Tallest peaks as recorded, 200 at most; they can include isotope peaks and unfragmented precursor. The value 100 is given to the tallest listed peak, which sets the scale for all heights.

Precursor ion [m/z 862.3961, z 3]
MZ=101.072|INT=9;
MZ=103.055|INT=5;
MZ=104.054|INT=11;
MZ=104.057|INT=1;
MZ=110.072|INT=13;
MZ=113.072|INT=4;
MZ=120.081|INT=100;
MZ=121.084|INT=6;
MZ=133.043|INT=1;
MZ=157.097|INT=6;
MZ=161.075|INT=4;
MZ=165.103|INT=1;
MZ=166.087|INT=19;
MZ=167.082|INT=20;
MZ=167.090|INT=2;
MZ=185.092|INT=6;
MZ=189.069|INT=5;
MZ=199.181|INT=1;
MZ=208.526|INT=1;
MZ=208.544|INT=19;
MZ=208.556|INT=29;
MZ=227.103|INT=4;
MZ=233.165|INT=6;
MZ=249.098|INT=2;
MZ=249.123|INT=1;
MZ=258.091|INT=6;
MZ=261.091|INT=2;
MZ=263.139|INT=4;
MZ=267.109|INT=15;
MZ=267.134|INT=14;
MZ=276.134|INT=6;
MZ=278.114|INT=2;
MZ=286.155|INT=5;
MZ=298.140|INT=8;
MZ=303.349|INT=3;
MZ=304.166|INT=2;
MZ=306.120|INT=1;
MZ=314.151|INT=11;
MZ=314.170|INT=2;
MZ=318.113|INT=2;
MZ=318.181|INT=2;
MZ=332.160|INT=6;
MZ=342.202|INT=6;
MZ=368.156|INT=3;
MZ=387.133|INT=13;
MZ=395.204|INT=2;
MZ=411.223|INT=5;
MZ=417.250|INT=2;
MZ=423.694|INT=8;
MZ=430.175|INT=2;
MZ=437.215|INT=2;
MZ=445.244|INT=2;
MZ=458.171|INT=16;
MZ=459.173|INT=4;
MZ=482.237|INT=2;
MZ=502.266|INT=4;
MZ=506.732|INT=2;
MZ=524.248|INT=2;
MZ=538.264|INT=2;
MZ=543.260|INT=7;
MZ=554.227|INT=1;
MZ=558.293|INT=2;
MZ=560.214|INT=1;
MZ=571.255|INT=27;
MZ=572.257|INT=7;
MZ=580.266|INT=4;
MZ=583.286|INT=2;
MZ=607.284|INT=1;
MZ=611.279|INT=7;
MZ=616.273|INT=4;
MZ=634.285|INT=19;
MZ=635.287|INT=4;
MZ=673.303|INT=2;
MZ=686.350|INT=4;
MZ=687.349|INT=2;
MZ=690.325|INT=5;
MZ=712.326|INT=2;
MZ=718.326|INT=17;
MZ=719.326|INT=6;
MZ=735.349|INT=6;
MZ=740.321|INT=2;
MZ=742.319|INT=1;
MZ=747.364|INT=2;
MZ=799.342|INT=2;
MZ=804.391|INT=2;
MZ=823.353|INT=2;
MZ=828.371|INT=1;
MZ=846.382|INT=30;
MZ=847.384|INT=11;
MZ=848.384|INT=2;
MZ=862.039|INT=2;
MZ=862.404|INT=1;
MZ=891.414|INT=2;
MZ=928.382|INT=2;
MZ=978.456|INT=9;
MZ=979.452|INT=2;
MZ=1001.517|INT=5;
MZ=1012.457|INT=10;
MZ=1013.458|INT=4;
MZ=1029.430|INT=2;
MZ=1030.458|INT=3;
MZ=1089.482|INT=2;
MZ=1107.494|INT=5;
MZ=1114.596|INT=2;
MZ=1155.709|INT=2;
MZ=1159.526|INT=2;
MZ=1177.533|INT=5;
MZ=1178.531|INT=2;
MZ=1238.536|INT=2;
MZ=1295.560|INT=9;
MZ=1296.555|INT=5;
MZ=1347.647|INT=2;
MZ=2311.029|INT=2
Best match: C[Carbamidomethyl]PEALFQPSFLGMESSGIHETTF
Estimated confidence: 99%
Mods: carbamidomethylation on C1; Molecular formula: C115H169N27O37S2; Precursor mass error: +2.0 ppm; Share of listed intensity explained: 77%; Cleavages seen: 18 of 22; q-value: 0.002
Annotation:
- y1 +F, 166.087
- y2 +T, 267.134
- y5 +HET, 634.285
- y6 +I, 747.364
- y7 +G, 804.391
- y8 +S, 891.414
- y9 +S, 978.456
- y10 +E, 1107.494
- y11 +M, 1238.536
- y12 +G, 1295.560
- b2 +C[Carbamidomethyl]P, 258.091
- b3 +E, 387.133
- b4 +A, 458.171
- b5 +L, 571.255
- b6 +F, 718.326
- b7 +Q, 846.382
- b9 +PS, 1030.458
- b10 +F, 1177.533
- b12 +LG, 1347.647
- y2-H2O, 249.123
- y5-H2O, 616.273
- y10-H2O, 1089.482
- b7-H2O, 828.371
- b9-H2O, 1012.457
- b10-H2O, 1159.526
- a1, 133.043
- a4, 430.175
- a5, 543.260
- a6, 690.325
- internal PS-CO, 157.097
- internal GM-CO, 161.075
- internal PS-H2O, 167.082
- internal PS, 185.092
- internal GM, 189.069
- internal PE, 227.103
- internal HE-H2O, 249.098
- internal ME, 261.091
- internal HE, 267.109
- internal FQ, 276.134
- internal PEA, 298.140
- internal PSF-H2O, 314.151
- internal EAL, 314.170
- internal GME, 318.113
- internal FLG, 318.181
- internal PSF, 332.160
- internal HET, 368.156
- internal SGIH, 395.204
- internal PEAL, 411.223
- internal GIHE, 437.215
- internal PSFL, 445.244
- internal PSFLG, 502.266
- internal PEALF, 558.293
- internal PEALFQ, 686.350
- imm. Q, 101.072
- imm. M, 104.054
- imm. H, 110.072
- imm. F, 120.081
- imm. F isotope, 121.084
- y1 isotope, 167.090
- b4 isotope, 459.173
- b5 isotope, 572.257
- y5 isotope, 635.287
- internal PEALFQ isotope, 687.349
- b6 isotope, 719.326
- b7 isotope, 847.384
- b7 2nd isotope, 848.384
- y9 isotope, 979.452
- b9-H2O isotope, 1013.458
- b10 isotope, 1178.531
- y12 isotope, 1296.555

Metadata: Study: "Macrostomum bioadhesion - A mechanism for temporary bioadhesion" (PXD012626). Origin (species): Macrostomum lignano. Sample conditions: strain: DV1; material: tail tissue; extract: deglycosylated. Cleaved with trypsin. MS2 spectra: HCD, acquired on Q Exactive.